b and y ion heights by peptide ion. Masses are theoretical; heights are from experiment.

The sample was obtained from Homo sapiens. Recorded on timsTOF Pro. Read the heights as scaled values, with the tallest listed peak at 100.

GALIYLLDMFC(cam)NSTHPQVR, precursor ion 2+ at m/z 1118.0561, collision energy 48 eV
#1 242.150	53 = b_3
#2 274.187	95 = y_2
#3 355.234	32 = b_4
#4 499.299	100 = y_4
#5 518.297	63 = b_5
#6 631.381	57 = b_6
#7 636.358	67 = y_5
#8 737.405	50 = y_6
#9 744.465	46 = b_7
#10 824.437	14 = y_7
#11 859.492	96 = b_8
#12 938.480	43 = y_8
#13 990.533	50 = b_9
#14 1098.511	30 = y_9
#15 1137.601	61 = b_10
#16 1245.579	13 = y_10
#17 1297.632	13 = b_11
#18 1376.620	16 = y_11

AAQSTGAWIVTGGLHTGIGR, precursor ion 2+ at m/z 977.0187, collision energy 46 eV
#1 232.140	16 = y_2
#2 271.140	42 = b_3
#3 345.224	91 = y_3
#4 358.172	26 = b_4
#5 402.246	56 = y_4
#6 459.220	52 = b_5
#7 503.294	63 = y_5
#8 516.241	38 = b_6
#9 587.278	54 = b_7
#10 640.353	53 = y_6
#11 753.437	25 = y_7
#12 773.358	100 = b_8
#13 810.458	61 = y_8
#14 867.480	53 = y_9
#15 886.442	39 = b_9
#16 968.527	57 = y_10
#17 985.510	24 = b_10
#18 1067.596	61 = y_11
#19 1180.680	51 = y_12
#20 1366.759	11 = y_13
#21 1437.796	35 = y_14
#22 1494.818	58 = y_15

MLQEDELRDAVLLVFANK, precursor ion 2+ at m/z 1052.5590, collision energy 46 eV
#1 261.156	33 = y_2
#2 332.193	100 = y_3
#3 373.190	44 = b_3
#4 479.261	93 = y_4
#5 578.330	74 = y_5
#6 617.260	44 = b_5
#7 691.414	53 = y_6
#8 746.303	14 = b_6
#9 804.498	33 = y_7
#10 859.387	61 = b_7
#11 903.566	51 = y_8
#12 974.603	37 = y_9
#13 1015.488	61 = b_8
#14 1089.630	31 = y_10
#15 1130.515	33 = b_9
#16 1201.552	14 = b_10
#17 1413.704	49 = b_12

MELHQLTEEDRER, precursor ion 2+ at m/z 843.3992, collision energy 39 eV
#1 261.090	19 = b_2
#2 460.263	91 = y_3
#3 511.233	78 = b_4
#4 575.290	40 = y_4
#5 639.292	57 = b_5
#6 704.332	98 = y_5
#7 752.376	95 = b_6
#8 833.375	64 = y_6
#9 934.422	100 = y_7
#10 1226.536	43 = b_10
#11 1511.679	71 = b_12

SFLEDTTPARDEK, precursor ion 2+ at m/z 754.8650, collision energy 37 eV
#1 235.108	33 = b_2
#2 276.155	14 = y_2
#3 348.192	74 = b_3
#4 391.182	60 = y_3
#5 477.234	71 = b_4
#6 592.261	81 = b_5
#7 618.321	28 = y_5
#8 693.309	36 = b_6
#9 715.373	100 = y_6
#10 794.357	10 = b_7
#11 816.421	53 = y_7
#12 917.469	56 = y_8
#13 962.447	41 = b_9
#14 1032.496	54 = y_9
#15 1118.548	11 = b_10
#16 1161.538	25 = y_10
#17 1233.575	24 = b_11
#18 1274.622	13 = y_11

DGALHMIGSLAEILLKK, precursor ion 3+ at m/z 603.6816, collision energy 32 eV
#1 244.093	28 = b_3
#2 275.208	39 = y_2
#3 307.734	36 = y_5^2
#4 313.142	33 = b_6^2
#5 388.292	28 = y_3
#6 398.195	59 = b_8^2
#7 407.773	59 = y_7^2
#8 441.711	45 = b_9^2
#9 494.236	75 = b_5
#10 498.253	25 = b_10^2
#11 501.376	100 = y_4
#12 507.832	53 = y_9^2
#13 533.771	13 = b_11^2
#14 536.342	52 = y_10^2
#15 598.292	24 = b_12^2
#16 614.460	56 = y_5
#17 625.276	45 = b_6
#18 658.405	19 = y_12^2
#19 711.376	13 = b_14^2
#20 726.934	15 = y_13^2
#21 738.360	15 = b_7
#22 743.503	75 = y_6
#23 783.476	7 = y_14^2
#24 795.382	29 = b_8
#25 814.540	97 = y_7
#26 847.505	34 = y_16^2
#27 882.414	40 = b_9
#28 927.624	14 = y_8
#29 995.498	25 = b_10
#30 1066.535	22 = b_11
#31 1071.677	30 = y_10
#32 1184.761	13 = y_11
#33 1195.578	16 = b_12
#34 1308.662	14 = b_13

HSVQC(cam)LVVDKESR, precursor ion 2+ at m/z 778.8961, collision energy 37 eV
#1 262.151	38 = y_2
#2 324.167	28 = b_3
#3 452.225	21 = b_4
#4 519.289	51 = y_4
#5 612.256	30 = b_5
#6 634.315	100 = y_5
#7 733.384	14 = y_6
#8 824.408	23 = b_7
#9 923.477	69 = b_8
#10 945.536	85 = y_8
#11 1038.504	28 = b_9
#12 1105.567	15 = y_9

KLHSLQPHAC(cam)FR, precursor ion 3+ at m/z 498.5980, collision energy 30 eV
#1 322.187	15 = y_2
#2 345.661	42 = y_5^2
#3 354.214	23 = b_6^2
#4 394.187	32 = y_6^2
#5 466.277	9 = b_4
#6 482.218	31 = y_3
#7 553.255	100 = y_4
#8 558.274	48 = y_9^2
#9 579.361	19 = b_5
#10 626.804	43 = y_10^2
#11 660.338	16 = b_11^2
#12 690.314	16 = y_5
#13 707.420	20 = b_6
#14 787.367	71 = y_6
#15 915.425	21 = y_7
#16 1028.509	16 = y_8
#17 1115.542	19 = y_9